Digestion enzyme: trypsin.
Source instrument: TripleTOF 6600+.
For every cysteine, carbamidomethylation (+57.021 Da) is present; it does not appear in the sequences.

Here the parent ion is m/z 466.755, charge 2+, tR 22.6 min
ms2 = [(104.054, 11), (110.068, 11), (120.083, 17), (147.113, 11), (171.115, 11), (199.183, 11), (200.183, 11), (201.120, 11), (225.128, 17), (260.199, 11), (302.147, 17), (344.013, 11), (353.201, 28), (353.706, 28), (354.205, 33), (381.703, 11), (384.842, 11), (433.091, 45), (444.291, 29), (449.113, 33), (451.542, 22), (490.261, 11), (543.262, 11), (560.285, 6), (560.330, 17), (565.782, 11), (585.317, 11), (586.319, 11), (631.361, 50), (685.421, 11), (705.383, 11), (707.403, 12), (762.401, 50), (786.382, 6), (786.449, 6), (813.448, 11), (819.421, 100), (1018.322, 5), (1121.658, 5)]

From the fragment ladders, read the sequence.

A neutral mass of 931.495 Da follows from the precursor at m/z 466.755 with charge 2+.

y series | from C-terminus | start H2O + H+ (19.018):
y1 147.113: +128.095 = K
y2 260.199: +113.086 = L/I
y4 560.330: +300.131 = a mass that would fit H + Y, or N + W
y5 631.361: +71.031 = A
y6 762.401: +131.040 = M
y7 819.421: +57.020 = G
Intact peptide (MH+) less the final y ion: 113.08 = L/I

What the steps support is LGMA[300.131]LK; they leave the rest open. L stands for leucine or isoleucine, which have the same mass.

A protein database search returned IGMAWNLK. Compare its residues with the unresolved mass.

Gap 300.131 -> WN (300.122)
Total: 931.495 Da calculated, 931.495 Da from the precursor.

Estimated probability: 0.99
Peak labels:
* 104.054 = imm M
* 147.113 = y1
* 171.115 = b2
* 260.199 = y2
* 381.703 = y6^2+
* 560.330 = y4
* 631.361 = y5
* 762.401 = y6
* 819.421 = y7